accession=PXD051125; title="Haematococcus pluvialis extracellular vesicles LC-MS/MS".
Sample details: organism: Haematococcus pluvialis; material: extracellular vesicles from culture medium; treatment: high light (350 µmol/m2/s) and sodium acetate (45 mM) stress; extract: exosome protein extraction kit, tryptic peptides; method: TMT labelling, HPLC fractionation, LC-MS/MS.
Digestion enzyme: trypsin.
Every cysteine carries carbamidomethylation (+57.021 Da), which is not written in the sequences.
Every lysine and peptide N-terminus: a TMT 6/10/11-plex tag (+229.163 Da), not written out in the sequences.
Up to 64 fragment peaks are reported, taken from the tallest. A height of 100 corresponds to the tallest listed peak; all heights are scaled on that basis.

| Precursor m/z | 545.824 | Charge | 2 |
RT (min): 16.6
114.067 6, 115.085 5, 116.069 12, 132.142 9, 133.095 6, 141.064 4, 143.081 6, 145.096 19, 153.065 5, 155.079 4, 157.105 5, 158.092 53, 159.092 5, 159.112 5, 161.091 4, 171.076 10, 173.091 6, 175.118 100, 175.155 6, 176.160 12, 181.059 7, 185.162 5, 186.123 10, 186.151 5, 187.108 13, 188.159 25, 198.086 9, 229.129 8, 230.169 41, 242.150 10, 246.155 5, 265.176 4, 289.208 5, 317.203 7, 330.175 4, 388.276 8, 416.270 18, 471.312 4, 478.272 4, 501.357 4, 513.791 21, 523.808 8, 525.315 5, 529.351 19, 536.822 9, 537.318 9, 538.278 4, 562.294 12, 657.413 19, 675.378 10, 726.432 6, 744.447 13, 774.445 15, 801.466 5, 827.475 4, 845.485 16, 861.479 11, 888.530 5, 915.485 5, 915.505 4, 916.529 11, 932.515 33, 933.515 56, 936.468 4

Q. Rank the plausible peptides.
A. SVLQSTAR
Conf.: confident

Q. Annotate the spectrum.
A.
175.118,y(1)+
158.092,y(1)-NH3+
230.169,cleaved tag
529.351,b(3)+
657.413,b(4)+
145.096,int. TA-CO
416.270,b(2)+
845.485,b(6)+
774.445,y(7)+
744.447,b(5)+
562.294,y(5)+
916.529,b(7)+
242.150,int. LQ
675.378,y(6)+
537.318,precursor-H2O++ isotope
536.822,precursor-H2O++
229.129,y(2)-NH3+
388.276,a(2)+
317.203,b(1)+
726.432,b(5)-H2O+
173.091,int. TA
246.155,y(2)+
888.530,a(7)+
289.208,a(1)+
501.357,a(3)+
827.475,b(6)-H2O+
330.175,y(3)-NH3+

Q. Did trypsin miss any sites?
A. None present.

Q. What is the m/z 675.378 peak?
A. Ion y(6)+ is the peak at m/z 675.378: the last 6 residues (LQSTAR), charge 1+.

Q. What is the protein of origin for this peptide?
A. PX domain-containing protein (HaLaN_12170, A0A699Z1F3, Haematococcus lacustris), residues 28 to 35.